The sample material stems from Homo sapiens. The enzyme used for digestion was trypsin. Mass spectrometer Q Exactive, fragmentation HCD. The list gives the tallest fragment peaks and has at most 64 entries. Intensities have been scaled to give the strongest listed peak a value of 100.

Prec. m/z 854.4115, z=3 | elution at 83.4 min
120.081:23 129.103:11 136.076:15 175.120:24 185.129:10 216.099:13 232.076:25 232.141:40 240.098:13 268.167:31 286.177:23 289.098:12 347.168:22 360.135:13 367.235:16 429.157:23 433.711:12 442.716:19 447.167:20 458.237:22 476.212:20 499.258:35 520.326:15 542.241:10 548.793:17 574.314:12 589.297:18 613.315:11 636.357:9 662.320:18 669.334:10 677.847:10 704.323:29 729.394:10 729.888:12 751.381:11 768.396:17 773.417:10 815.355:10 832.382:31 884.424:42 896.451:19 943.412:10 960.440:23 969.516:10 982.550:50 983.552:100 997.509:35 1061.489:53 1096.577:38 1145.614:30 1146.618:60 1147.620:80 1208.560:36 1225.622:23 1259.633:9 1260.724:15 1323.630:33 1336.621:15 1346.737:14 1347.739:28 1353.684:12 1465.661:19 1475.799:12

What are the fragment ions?
175.12 y1, 232.14 y2, 347.17 y3, 476.21 y4, 589.30 y5, 704.32 y6, 832.38 y7, 960.44 y8, 1061.49 y9, 1208.56 y10, 1336.62 y11, 1465.66 y12, 458.24 b4, 669.33 b7, 884.42 b9, 442.72 b9++, 997.51 b10, 499.26 b10++, 1096.58 b11, 548.79 b11++, 1225.62 b12, 613.32 b12++, 1353.68 b13, 815.36 y7-NH3, 943.41 y8-NH3, 433.71 b9-H2O++, 969.52 a10, 216.10 internal SQ, 120.08 imm F

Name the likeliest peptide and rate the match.
ARTEPGGSQLVEQFTQQDLEDGR
Match confidence: confident

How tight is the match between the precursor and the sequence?
Using the theoretical m/z of 854.4124, one obtains an error of -1.1 ppm.

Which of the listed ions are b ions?
b4, b7, b9, b10, b11, b12 and b13.